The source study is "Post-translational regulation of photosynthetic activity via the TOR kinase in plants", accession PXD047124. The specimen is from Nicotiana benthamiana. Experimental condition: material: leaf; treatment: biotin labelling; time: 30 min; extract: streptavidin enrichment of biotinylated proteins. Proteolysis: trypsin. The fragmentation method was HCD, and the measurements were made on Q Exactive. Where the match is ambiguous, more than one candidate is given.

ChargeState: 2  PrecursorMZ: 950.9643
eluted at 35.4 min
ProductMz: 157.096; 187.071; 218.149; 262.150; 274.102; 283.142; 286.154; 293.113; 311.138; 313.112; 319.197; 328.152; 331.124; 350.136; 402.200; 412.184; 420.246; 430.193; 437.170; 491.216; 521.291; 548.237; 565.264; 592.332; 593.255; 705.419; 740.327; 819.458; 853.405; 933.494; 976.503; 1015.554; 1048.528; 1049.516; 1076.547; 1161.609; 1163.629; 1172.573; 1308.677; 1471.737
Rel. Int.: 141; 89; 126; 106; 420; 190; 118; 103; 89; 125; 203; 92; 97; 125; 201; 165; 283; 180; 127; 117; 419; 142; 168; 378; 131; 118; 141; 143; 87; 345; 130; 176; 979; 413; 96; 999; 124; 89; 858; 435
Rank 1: GVSGEYFLDNNLATTTAK, probability 0.99
Modifications: none | Theoretical neutral mass: 1899.9214 Da | Precursor error: -3.9 ppm | Intensity explained: 79% | Backbone bonds with an ion: 13 of 17 | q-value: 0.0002
What each peak is: 157.096 b2, 187.071 int. GE, 218.149 y2, 274.102 int. SGE, 283.142 b4-18, 293.113 int. EY, 311.138 int. YF, 319.197 y3, 350.136 int. GEY, 402.200 a5, 412.184 b5-18, 420.246 y4, 430.193 b5, 521.291 y5, 565.264 a6, 592.332 y6, 593.255 b6, 705.419 y7, 740.327 b7, 819.458 y8, 853.405 b8, 933.494 y9, 1048.528 y10, 1161.609 y11, 1308.677 y12, 1471.737 y13